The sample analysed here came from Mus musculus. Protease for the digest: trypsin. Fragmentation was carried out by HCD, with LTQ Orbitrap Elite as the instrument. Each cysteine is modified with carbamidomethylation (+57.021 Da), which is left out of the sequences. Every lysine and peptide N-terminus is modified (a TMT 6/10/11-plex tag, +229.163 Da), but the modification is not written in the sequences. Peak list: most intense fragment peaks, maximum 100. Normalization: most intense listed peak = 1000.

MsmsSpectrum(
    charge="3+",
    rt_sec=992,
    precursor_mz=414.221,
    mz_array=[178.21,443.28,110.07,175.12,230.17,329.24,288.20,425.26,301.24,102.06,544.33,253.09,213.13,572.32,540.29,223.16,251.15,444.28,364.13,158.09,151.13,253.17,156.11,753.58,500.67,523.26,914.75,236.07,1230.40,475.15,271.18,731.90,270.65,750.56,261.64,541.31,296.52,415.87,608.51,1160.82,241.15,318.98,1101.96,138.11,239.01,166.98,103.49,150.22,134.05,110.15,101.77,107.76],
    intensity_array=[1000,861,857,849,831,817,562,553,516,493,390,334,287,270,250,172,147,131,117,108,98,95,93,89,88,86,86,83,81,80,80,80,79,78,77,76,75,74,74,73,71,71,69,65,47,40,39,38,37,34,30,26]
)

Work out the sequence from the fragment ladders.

The precursor, m/z 414.221 with charge state 3+, has neutral mass 1239.641 Da.

y series, C-terminal end first, starting from the mass of water plus a proton (19.018):
y1 175.12: +156.10 = R
y2 288.20: +113.08 = L/I
y3 425.26: +137.06 = H
y4 540.29: +115.03 = D
The gap from the last y ion to the whole peptide (MH+) is 700.36, which corresponds to an unassigned stretch

We read the b series from the N-terminus, starting from a proton (1.007):
b1 329.24: +328.23 = V with the terminal +229.16
b2 443.28: +114.04 = N
b3 572.32: +129.04 = E

b 572.32 plus y 540.29 differs from the neutral mass plus two protons by 129.05 = E

So the match is VNEEDHLR, and its mass works out to 1239.641 Da. The mass differences alone cannot distinguish L from I.

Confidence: very strong, 99%
Marked peaks:
102.06,imm(E)
110.07,imm(H)
158.09,y_1-17
175.12,y_1
213.13,y_3^2
223.16,internal HL-28
230.17,whole tag
251.15,internal HL
253.09,internal DH
261.64,y_4-18^2
270.65,y_4^2
271.18,y_2-17
288.20,y_2
301.24,a_1
329.24,b_1
425.26,y_3
443.28,b_2
523.26,y_4-17
540.29,y_4
544.33,a_3
572.32,b_3